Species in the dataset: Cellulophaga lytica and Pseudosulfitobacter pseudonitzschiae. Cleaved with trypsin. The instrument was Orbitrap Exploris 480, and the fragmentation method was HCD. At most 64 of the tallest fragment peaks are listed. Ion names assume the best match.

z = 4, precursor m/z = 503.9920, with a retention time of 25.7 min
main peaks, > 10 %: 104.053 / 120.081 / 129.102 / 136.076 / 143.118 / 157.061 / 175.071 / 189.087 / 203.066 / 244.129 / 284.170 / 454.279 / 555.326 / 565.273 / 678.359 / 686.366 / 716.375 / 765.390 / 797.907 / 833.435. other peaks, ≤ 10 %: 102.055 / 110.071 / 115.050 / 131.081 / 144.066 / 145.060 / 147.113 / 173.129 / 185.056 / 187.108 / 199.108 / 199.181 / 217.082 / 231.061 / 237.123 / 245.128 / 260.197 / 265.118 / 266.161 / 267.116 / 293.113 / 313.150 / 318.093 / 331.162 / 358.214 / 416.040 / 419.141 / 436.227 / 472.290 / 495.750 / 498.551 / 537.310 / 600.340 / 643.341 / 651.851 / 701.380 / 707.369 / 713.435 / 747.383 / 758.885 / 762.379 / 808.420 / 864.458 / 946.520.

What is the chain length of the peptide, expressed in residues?
Residue count: 17.

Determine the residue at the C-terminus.
That is lysine (K).

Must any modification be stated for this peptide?
No, nothing to report.

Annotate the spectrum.
F immonium: 120.081
Y immonium: 136.076
b(2): 203.066
y(7): 833.435
y(5): 555.326
a(2): 175.071
y(1)-H2O: 129.102
y(6): 686.366
y(13)(2+): 797.907
y(12)(2+): 716.375
y(4): 454.279
M immonium: 104.053
y(2): 284.170
H immonium: 110.071
y(8): 946.520
y(12)-H2O(2+): 707.369
y(11)(2+): 651.851
y(1): 147.113
b(3): 318.093
y(2)-H2O: 266.161
b(4): 419.141
y(11)-NH3(2+): 643.341
b(2)-H2O: 185.056
E immonium: 102.055
y(5)-H2O: 537.310

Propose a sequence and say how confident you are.
SDDTYENNKLFMTGLHK
P(correct): 99%

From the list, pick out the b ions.
b2, b3 and b4.

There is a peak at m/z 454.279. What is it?
m/z 454.279 is assigned as y(4), that is, the last 4 residues (GLHK), charge 1+.

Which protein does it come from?
Transaldolase (Celly_2666, F0R9Y8, Cellulophaga lytica), residues 296 to 312.